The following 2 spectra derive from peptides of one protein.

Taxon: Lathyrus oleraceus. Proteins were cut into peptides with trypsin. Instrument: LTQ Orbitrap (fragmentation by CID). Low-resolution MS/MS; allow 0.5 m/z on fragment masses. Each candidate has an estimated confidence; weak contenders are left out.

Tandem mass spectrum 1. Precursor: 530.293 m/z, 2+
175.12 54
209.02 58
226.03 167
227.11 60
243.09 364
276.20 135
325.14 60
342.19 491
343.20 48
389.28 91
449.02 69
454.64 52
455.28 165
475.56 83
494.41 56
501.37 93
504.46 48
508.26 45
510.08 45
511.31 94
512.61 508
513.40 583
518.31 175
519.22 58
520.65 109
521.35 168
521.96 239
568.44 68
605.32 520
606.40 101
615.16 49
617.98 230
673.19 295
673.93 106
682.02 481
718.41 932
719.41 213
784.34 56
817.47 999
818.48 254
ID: NQVLSEITR
Confidence: 0.99
Lower-ranked matches: n/a
Labelled peaks: y1 (175.12) | y2 (276.20) | y3 (389.28) | y4 (518.31) | y5 (605.32) | y6 (718.41) | y7 (817.47) | b2 (243.09) | b3 (342.19) | b4 (455.28) | b7 (784.34) | y4-NH3 (501.37) | b2-NH3 (226.03) | b3-NH3 (325.14) | precursor-H2O++ (521.35) | y4 isotope (519.22) | y5 isotope (606.40) | y6 isotope (719.41) | y7 isotope (818.48)

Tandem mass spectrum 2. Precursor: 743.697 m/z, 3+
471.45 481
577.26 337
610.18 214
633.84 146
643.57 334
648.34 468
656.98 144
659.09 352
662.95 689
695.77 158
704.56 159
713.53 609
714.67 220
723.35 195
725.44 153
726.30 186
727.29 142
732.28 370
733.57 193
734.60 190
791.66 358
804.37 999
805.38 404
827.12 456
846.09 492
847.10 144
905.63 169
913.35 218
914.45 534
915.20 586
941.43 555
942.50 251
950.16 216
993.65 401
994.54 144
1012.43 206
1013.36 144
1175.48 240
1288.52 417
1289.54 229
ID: SGVSAHNMEVYLHGVAGTQGSK
Confidence: 0.99
Lower-ranked matches: n/a
Labelled peaks: y6 (577.26) | y7 (648.34) | y9 (804.37) | y10 (941.43) | y10++ (471.45) | y13++ (659.09) | y14++ (723.35) | y16++ (846.09) | y17++ (914.45) | y17+++ (610.18) | y18++ (950.16) | y18+++ (633.84) | y19++ (993.65) | y19+++ (662.95) | y20+++ (695.77) | b9 (913.35) | b10 (1012.43) | b11 (1175.48) | b12 (1288.52) | b13++ (713.53) | b15++ (791.66) | b16++ (827.12) | y17-H2O++ or b18++ (905.63) | y9 isotope (805.38) | y10 isotope (942.50) | b10 isotope (1013.36) | b12 isotope (1289.54)

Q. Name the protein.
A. Phospholipase A1 (KIW84_073074, A0A9D4VQ94, Pisum sativum).

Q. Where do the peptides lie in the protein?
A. NQVLSEITR (189-197), SGVSAHNMEVYLHGVAGTQGSK (310-331).

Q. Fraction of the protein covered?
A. 31 of 393 residues (8%).